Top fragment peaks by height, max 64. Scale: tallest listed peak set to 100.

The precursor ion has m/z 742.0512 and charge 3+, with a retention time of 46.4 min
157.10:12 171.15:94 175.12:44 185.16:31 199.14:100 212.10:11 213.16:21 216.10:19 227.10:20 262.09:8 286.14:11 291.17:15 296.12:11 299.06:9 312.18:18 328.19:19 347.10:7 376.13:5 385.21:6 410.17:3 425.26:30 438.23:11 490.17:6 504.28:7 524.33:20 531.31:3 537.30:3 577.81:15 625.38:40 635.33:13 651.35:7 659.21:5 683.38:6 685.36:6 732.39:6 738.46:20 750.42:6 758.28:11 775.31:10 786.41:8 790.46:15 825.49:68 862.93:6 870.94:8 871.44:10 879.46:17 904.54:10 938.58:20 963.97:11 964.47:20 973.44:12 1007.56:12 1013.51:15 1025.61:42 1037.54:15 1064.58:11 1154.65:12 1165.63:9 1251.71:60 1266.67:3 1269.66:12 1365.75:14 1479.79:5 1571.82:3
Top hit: VVVGEC(cam)TNNPESISLTVLHR
Probability: 99%
Modifications: carbamidomethylation on C6 | Elemental formula: C94H158N28O32S | Monoisotopic mass: 2223.1318 Da | Bonds covered: 16 of 19 | Protein: Lipid-binding serum glycoprotein N-terminal domain-containing protein (LOC102170799, A0A452FIU2) | Taxon: Capra hircus
Peak assignments:
* 199.14 = b2
* 171.15 = a2
* 825.49 = y7
* 1251.71 = y11
* 175.12 = y1
* 1025.61 = y9
* 625.38 = y5
* 185.16 = internal VL-CO
* 425.26 = y3
* 213.16 = internal VL
* 938.58 = y8
* 524.33 = y4
* 738.46 = y6
* 964.47 = y17++ isotope
* 227.10 = internal PE
* 216.10 = internal TN
* 312.18 = y2
* 1013.51 = y18++
* 1365.75 = y12
* 1154.65 = y10
* 157.10 = internal VG
* 973.44 = b9
* 963.97 = y17++
* 286.14 = internal VGE
* 212.10 = internal NP
* 871.44 = y15++ isotope
* 870.94 = y15++
* 262.09 = internal C(cam)T
* 347.10 = internal GEC(cam)
* 683.38 = y12++
* 385.21 = internal VVGE
* 490.17 = internal C(cam)TNN
* 376.13 = internal C(cam)TN
* 1479.79 = y13

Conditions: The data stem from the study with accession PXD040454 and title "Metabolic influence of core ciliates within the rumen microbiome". Biological source: Capra hircus. Genome-centric metaproteomics of rumen fluid from lactating cattle and goats fed a control diet or a diet supplemented with corn oil and wheat starch, to describe the metabolic niches of rumen protozoa (ciliates) relative to bacteria and their link to methane emission. This dataset holds goat rumen fluid metaproteomes. The sample: material: rumen fluid. Digest: trypsin. Instrument of acquisition: Q Exactive HF.